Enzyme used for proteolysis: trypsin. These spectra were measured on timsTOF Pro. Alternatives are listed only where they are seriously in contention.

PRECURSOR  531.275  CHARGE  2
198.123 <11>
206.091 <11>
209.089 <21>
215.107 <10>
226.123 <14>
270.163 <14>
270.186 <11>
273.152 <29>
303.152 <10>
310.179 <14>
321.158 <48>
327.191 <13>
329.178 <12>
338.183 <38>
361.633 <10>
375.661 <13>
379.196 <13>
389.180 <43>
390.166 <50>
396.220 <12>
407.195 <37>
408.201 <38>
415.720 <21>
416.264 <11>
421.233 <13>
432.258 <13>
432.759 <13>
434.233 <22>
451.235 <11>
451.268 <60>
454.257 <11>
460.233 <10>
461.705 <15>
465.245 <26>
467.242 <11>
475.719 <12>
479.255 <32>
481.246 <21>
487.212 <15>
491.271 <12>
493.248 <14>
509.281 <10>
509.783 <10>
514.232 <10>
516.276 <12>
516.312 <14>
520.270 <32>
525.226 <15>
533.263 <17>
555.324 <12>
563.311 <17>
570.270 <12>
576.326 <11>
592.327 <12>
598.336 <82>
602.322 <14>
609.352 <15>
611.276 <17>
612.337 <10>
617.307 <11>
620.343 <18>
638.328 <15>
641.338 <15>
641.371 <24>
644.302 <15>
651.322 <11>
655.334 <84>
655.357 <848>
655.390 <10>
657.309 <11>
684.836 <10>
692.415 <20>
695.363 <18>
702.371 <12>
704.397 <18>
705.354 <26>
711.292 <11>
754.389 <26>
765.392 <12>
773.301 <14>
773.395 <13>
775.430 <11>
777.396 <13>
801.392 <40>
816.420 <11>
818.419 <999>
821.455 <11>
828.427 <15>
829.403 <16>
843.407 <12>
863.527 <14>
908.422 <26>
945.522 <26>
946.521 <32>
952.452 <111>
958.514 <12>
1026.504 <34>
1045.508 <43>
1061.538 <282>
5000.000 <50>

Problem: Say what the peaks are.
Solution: 338.183 -> y2, 451.268 -> y3, 598.336 -> y4, 655.357 -> y5, 818.419 -> y6, 946.521 -> y7, 407.195 -> b3, 611.276 -> b5, 321.158 -> y2-NH3, 638.328 -> y5-NH3, 801.392 -> y6-NH3, 465.245 -> y7-NH3^2, 226.123 -> b2-H2O, 389.180 -> b3-H2O, 390.166 -> b3-NH3, 379.196 -> a3, 1061.538 -> precursor, 481.246 -> int(YGFI)

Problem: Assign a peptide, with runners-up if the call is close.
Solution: DKYGFIYR (high)

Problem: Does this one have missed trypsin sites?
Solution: The enzyme failed to cut after K2, giving a count of 1.

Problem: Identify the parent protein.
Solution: Uncharacterized protein (EDS130_LOCUS19925, A0A814P037, Adineta ricciae), residues 218 to 225; number of other genes with the same peptide: 15.

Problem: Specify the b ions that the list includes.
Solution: b3 and b5.

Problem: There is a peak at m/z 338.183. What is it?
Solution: The signal at m/z 338.183 corresponds to y2, namely the last 2 residues (YR), charge 1+.